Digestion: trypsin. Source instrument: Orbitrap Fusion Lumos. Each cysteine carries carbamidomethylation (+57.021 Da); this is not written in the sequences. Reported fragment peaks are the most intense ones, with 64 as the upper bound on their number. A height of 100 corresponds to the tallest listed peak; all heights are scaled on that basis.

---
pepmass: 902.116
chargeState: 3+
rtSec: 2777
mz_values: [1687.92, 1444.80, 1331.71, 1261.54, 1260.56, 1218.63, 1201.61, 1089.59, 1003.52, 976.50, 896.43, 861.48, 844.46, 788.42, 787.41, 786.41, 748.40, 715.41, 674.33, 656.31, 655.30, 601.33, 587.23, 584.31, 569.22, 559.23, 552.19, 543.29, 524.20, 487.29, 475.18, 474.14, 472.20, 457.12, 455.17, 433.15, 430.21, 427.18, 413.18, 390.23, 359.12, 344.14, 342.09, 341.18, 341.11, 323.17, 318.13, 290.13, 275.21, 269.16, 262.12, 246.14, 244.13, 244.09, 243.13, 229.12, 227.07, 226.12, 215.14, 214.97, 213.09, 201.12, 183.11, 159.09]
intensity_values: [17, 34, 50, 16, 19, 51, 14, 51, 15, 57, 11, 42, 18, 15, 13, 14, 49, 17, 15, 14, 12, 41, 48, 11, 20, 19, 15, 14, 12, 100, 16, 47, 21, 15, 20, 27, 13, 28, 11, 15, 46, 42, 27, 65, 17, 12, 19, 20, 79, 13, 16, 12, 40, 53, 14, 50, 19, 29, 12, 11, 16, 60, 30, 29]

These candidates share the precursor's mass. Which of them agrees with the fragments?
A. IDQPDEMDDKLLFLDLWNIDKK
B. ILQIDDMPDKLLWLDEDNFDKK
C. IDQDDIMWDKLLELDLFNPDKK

Candidate C. The matched b and y ions number 3 for A, 4 for B and 17 for C.

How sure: confident
Identified fragments: {"imm(W)": 159.09, "a(2)": 201.12, "int(PD)": 213.09, "int(LE-CO)": 215.14, "b(2)": 229.12, "int(LE)": 243.13, "int(DQ)": 244.09, "int(DK)": 244.13, "int(FN)": 262.12, "y(2)": 275.21, "int(MW-CO)": 290.13, "int(MW)": 318.13, "int(PDK)": 341.18, "int(DDI)": 344.14, "int(DQD)": 359.12, "y(3)": 390.23, "int(WDK)": 430.21, "int(MWD)": 433.15, "b(4)-NH3": 455.17, "b(4)": 472.20, "int(DQDD)": 474.14, "int(DDIM)": 475.18, "y(4)": 487.29, "int(WDKL)": 543.29, "a(5)": 559.23, "b(5)-H2O": 569.22, "y(5)-NH3": 584.31, "b(5)": 587.23, "y(5)": 601.33, "y(6)": 748.40, "y(14)++": 844.46, "y(7)": 861.48, "y(8)": 976.50, "y(9)": 1089.59, "y(10)-NH3": 1201.61, "y(10)": 1218.63, "b(10)": 1260.56, "y(11)": 1331.71, "y(12)": 1444.80, "y(14)": 1687.92}